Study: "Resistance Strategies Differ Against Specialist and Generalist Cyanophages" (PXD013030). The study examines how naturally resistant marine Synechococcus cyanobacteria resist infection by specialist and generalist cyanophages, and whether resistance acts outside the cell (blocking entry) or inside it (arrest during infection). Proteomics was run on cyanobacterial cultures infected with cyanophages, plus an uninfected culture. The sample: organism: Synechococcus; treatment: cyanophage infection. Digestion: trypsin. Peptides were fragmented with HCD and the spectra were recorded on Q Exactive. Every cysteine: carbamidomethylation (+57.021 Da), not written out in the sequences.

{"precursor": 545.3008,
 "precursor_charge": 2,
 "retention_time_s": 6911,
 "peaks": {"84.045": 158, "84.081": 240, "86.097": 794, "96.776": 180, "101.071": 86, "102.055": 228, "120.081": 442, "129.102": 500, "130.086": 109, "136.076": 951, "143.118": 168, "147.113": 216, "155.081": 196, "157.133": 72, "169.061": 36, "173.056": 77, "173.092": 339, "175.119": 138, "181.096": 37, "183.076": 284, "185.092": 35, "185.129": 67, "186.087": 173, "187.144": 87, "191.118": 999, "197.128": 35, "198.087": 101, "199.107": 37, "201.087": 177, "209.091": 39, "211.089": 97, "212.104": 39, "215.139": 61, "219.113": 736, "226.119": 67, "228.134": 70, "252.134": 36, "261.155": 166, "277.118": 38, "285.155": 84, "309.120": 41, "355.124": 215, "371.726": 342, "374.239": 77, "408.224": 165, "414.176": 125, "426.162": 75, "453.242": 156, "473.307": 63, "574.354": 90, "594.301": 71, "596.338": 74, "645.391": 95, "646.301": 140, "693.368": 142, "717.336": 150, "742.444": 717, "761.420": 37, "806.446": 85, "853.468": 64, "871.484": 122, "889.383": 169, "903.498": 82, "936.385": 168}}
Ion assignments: 147.11: y1 | 374.24: y3 | 473.31: y4 | 574.35: y5 | 645.39: y6 | 742.44: y7 | 371.73: y7 2+ | 871.48: y8 | 219.11: b2 | 129.10: y1-H2O | 130.09: y1-NH3 | 853.47: y8-H2O | 191.12: a2 | 155.08: internal AT-H2O | 173.09: internal AT | 228.13: internal NI | 277.12: internal FE | 596.34: internal PATVNI | 84.05: imm. E-H2O | 84.08: imm. K-NH3 | 86.10: imm. L/I | 102.06: imm. E | 120.08: imm. F
Match: AFEPATVNIK
Confidence: secure
Chemical formula: C50H80N12O15
Mass error: +0.4 ppm
Explained intensity: 57%
Bond coverage: 7 of 9
Neutral mass: 1088.587 Da
Termini: one end was not made by the enzyme
Order taken from the database: A1-F2, N8-I9